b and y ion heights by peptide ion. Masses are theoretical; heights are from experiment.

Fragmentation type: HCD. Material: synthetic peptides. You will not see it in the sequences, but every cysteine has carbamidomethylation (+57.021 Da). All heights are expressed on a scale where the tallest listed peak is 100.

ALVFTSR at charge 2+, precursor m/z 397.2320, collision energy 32
175.119 <16> [y(1)]
185.128 <50> [b(2)]
262.151 <5> [y(2)]
284.197 <3> [b(3)]
363.199 <32> [y(3)]
510.267 <93> [y(4)]
609.336 <100> [y(5)]
722.420 <3> [y(6)]

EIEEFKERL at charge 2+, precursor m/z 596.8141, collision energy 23
243.134 <40> [b(2)]
288.203 <12> [y(2)]
372.177 <15> [b(3)]
411.229 <7> [y(6)^2]
417.246 <25> [y(3)]
475.751 <88> [y(7)^2]
501.219 <13> [b(4)]
531.267 <54> [b(8)^2]
532.293 <49> [y(8)^2]
545.341 <34> [y(4)]
692.409 <56> [y(5)]
821.452 <59> [y(6)]
950.494 <100> [y(7)]

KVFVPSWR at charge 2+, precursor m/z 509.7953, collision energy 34
175.119 <31> [y(1)]
228.171 <11> [b(2)]
273.145 <3> [y(4)^2]
375.239 <6> [b(3)]
448.230 <2> [y(3)]
474.307 <6> [b(4)]
545.283 <82> [y(4)]
644.352 <23> [y(5)]
791.420 <100> [y(6)]
890.488 <34> [y(7)]

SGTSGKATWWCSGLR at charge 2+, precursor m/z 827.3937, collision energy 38
145.061 <12> [b(2)]
175.119 <38> [y(1)]
246.108 <14> [b(3)]
345.224 <7> [y(3)]
432.257 <15> [y(4)]
518.257 <6> [b(6)]
589.294 <17> [b(7)]
592.287 <31> [y(5)]
690.342 <6> [b(8)]
778.366 <51> [y(6)]
964.446 <48> [y(7)]
1065.493 <80> [y(8)]
1136.531 <100> [y(9)]
1264.625 <14> [y(10)]
1321.647 <21> [y(11)]
1408.679 <11> [y(12)]